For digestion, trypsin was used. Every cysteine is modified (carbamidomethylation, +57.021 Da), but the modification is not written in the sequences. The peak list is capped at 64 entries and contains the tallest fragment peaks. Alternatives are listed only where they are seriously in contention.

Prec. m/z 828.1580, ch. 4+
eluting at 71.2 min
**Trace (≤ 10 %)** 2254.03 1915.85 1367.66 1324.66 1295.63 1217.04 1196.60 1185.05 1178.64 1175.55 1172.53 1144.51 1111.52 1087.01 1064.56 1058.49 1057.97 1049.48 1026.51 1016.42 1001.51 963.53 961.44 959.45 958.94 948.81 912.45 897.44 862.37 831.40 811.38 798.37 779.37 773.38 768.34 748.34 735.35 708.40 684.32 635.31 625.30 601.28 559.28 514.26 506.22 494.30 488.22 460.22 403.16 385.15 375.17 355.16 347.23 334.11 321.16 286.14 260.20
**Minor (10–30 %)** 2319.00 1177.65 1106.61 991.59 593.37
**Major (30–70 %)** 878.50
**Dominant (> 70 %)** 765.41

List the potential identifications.
M(+15.99)GPTPTFNVVDKGHTTQGTM(+15.99)ADLIGDVFSIK, high, 99%

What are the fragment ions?
| m/z | ion |
|---|---|
| 765.41 | y7 |
| 878.50 | y8 |
| 2319.00 | b22 |
| 991.59 | y9 |
| 1106.61 | y10 |
| 593.37 | y5 |
| 1177.65 | y11 |
| 385.15 | b4-H2O |
| 708.40 | y6 |
| 494.30 | y4 |
| 347.23 | y3 |
| 1058.49 | b20-NH3 2+ |
| 403.16 | b4 |
| 1175.55 | b11 |
| 862.37 | b8 |
| 334.11 | M(+15.99)AD internal |
| 961.44 | b9 |
| 260.20 | y2 |
| 1057.97 | b20-H2O 2+ |
| 1324.66 | y12 |
| 375.17 | a4 |
| 460.22 | PTFN internal |
| 286.14 | IGD internal |
| 748.34 | b7 |
| 735.35 | b21 3+ |
| 811.38 | b23 3+ |